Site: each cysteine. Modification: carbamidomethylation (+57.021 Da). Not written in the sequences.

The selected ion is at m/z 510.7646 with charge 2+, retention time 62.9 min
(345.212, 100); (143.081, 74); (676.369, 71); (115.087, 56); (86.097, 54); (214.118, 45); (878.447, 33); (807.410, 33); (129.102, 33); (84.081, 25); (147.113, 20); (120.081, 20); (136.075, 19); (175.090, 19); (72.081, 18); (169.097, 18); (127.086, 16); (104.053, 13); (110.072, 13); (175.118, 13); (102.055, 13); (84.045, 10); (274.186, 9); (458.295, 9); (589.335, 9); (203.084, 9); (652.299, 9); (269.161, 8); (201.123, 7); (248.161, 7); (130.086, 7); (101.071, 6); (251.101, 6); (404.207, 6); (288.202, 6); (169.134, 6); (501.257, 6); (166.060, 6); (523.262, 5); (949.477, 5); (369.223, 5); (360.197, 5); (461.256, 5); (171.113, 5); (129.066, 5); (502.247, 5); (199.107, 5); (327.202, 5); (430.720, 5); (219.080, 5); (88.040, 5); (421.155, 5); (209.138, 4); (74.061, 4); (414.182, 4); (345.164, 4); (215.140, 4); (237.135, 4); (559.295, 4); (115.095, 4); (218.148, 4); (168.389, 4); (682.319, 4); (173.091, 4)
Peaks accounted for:
m/z 147.113: y1+
m/z 248.161: y2+
m/z 345.212: y3+
m/z 458.295: y4+
m/z 589.335: y5+
m/z 676.369: y6+
m/z 807.410: y7+
m/z 404.207: y7++
m/z 878.447: y8+
m/z 949.477: y9+
m/z 143.081: b2+
m/z 214.118: b3+
m/z 345.164: b4+
m/z 129.102: y1-H2O+
m/z 130.086: y1-NH3+
m/z 327.202: y3-H2O+
m/z 430.720: y8-H2O++
m/z 414.182: b5-H2O+
m/z 115.087: a2+
m/z 502.247: parent-NH3++
m/z 171.113: internal PT-CO
m/z 175.090: internal AM-CO
m/z 199.107: internal PT
m/z 203.084: internal AM
m/z 219.080: internal MS
m/z 421.155: internal AMSM
m/z 74.061: imm(T)
m/z 84.081: imm(K-NH3)
m/z 86.097: imm(L/I)
m/z 104.053: imm(M)
ID: AAAMSMIPTK
Certainty: very high
Chemical formula: C43H77N11O13S2
Bond coverage: 9 of 9
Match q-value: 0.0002
Neutral mass: 1019.515 Da
Order not fixed by the main ion series: none

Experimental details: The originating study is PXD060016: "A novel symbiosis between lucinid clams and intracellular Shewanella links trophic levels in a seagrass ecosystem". Sample conditions: organism: Loripes orbiculatus with symbionts (Candidatus Thiodiazotropha taylori, Shewanella sp.); material: gill tissue; setting: intertidal seagrass sediment. The digest was prepared with trypsin. Peptides were fragmented with HCD and the spectra were recorded on Q Exactive HF.